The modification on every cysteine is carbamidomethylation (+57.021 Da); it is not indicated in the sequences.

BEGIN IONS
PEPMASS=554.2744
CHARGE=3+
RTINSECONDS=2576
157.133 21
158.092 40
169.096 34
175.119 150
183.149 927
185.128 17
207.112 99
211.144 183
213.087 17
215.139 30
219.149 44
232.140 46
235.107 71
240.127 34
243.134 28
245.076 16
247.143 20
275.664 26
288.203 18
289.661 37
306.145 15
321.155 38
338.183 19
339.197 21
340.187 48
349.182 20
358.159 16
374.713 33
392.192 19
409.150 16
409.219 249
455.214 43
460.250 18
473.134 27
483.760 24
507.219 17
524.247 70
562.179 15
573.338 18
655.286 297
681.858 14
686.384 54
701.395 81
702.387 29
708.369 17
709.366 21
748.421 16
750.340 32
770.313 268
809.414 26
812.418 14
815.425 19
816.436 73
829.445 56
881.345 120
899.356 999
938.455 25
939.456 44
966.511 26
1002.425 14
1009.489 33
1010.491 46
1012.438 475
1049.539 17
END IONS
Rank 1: YAALEM(ox)HQGAIVEGR 90%
Formula: C71H113N21O23S; Calculated mass: 1659.8039 Da; Error: -1.5 ppm; Intensity explained: 12%; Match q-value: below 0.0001; Species: Cupriavidus metallidurans; Neutral mass: 1659.801 Da; Residues the ladder does not order: Y1-A2, L4-M6, G9-A10, V12-E13
Ion assignments: y1 175.119 | a2 207.112 | y7 701.395 | b2 235.107 | y8 829.445 | y2 232.140 | y1-NH3 158.092 | y9 966.511 | y9^2 483.760 | y4 460.250 | y5 573.338 | b3 306.145 | y8-NH3 812.418

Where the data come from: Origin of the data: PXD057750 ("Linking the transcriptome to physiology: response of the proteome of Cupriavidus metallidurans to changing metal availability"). organism=Cupriavidus metallidurans CH34. Experimental condition: medium: Tris-buffered mineral salt medium with sodium gluconate. enzyme=trypsin. Recorded with HCD fragmentation (instrument: Orbitrap Exploris 480).